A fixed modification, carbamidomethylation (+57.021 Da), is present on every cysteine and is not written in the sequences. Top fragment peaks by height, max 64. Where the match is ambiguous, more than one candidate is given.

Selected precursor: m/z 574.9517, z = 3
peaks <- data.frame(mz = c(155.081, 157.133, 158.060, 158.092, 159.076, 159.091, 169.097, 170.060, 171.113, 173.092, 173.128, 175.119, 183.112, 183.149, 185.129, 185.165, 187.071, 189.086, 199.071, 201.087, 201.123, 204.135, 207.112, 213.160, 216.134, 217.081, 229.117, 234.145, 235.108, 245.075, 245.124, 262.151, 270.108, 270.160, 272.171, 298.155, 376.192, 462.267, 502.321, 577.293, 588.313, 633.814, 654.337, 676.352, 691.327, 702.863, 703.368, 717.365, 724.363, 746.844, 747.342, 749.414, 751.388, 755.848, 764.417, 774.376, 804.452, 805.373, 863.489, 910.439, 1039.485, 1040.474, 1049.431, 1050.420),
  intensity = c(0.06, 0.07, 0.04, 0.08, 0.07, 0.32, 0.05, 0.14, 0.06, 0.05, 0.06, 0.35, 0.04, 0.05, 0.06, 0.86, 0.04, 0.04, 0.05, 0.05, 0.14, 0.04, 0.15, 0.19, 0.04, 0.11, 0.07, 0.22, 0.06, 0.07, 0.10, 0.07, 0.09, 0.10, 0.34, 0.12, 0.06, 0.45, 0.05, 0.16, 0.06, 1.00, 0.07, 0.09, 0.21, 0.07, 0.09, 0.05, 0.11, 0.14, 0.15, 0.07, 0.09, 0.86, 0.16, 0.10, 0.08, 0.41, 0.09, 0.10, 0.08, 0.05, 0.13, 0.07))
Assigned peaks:
ion	m/z
y1	175.119
y2	262.151
y4	462.267
y5	577.293
y6	724.363
y7	910.439
y8	1039.485
y10^2	633.814
y11^2	691.327
y12^2	755.848
b2	213.160
y1-NH3	158.092
y2-NH3	245.124
y12-H2O^2	746.844
y12-NH3^2	747.342
a2	185.165
int(DA-CO)	159.076
int(TV-CO)	173.128
int(TV-H2O)	183.112
int(DA)	187.071
int(DT-CO)	189.086
int(DT-H2O)	199.071
int(TV)	201.123
int(DT)	217.081
int(VE)	229.117
int(ED)	245.075
imm W	159.091
Best candidate: LVEDAREWFDTVSR
Probability: 99%
Mods: none; Formula: C76H115N21O25; Monoisotopic mass: 1721.8373 Da; Explained intensity: 62%; Backbone bonds with an ion: 10 of 13; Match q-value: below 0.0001; Protein match: Phasin domain-containing protein (SPO0412, Q5LWD0); Protein positions: 106-119; Taxon: Ruegeria pomeroyi; Measured neutral mass: 1721.833 Da; Stretches of unproven order: L1-V2, A5-R6, T11-V12

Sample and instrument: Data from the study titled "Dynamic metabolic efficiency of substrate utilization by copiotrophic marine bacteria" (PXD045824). The study covers Alteromonas macleodii and Ruegeria pomeroyi DSS-3. Conditions of this sample: strain: DSS-3; material: cells; medium: glucose + acetate. Digestion was done with trypsin. Note that the instrument was Orbitrap Fusion.